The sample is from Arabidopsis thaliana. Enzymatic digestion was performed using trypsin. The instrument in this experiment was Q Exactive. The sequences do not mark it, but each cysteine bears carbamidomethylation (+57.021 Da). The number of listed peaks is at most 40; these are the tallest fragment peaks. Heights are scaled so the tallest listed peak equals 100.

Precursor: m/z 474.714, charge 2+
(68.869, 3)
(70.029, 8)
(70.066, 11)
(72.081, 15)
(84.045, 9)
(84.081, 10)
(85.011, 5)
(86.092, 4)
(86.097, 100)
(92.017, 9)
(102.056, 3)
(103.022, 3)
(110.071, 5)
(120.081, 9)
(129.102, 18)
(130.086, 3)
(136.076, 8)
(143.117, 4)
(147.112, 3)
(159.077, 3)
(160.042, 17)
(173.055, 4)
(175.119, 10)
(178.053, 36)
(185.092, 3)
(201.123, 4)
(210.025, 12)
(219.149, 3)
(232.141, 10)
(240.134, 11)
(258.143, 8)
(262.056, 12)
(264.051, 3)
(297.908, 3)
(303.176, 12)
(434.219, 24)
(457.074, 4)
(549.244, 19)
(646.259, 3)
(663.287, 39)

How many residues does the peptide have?
It contains 9 residues.

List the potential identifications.
1. N(deam)GINDMAGR [0.98]

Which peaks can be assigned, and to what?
{"86.097": "imm. L/I", "173.055": "b2", "175.119": "y1", "232.141": "y2", "258.143": "a3", "303.176": "y3", "434.219": "y4", "549.244": "y5", "646.259": "b6", "663.287": "y6"}

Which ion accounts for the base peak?
The ion observed at m/z 86.097 is imm. L/I. It represents the immonium ion of leucine or isoleucine.

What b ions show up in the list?
b2 and b6.